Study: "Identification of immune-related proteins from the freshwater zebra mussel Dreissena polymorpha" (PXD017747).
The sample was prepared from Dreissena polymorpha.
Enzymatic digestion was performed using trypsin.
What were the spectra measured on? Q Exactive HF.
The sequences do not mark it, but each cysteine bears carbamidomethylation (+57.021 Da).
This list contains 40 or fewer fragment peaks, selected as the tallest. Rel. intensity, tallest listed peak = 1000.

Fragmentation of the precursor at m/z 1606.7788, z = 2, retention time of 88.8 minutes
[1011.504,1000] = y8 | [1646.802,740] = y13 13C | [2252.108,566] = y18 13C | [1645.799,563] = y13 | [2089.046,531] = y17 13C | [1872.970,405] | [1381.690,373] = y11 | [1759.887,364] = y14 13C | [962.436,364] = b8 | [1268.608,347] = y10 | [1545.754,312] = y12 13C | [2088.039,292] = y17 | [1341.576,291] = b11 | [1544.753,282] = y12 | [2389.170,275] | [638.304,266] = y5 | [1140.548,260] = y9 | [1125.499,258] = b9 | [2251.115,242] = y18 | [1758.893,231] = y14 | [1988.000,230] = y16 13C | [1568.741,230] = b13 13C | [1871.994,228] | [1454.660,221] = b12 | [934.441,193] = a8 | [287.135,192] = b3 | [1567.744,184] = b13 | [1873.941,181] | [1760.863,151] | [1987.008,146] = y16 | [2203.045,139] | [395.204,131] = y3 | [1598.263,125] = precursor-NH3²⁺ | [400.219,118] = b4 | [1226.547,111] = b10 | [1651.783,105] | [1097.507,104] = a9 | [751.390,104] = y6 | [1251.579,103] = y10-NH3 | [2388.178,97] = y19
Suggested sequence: TANLYDFHYTDLITYLQEPYLGWGYR
Estimated confidence: 0.99
Chemical formula: C153H210N34O43
Protein's organism: Dreissena polymorpha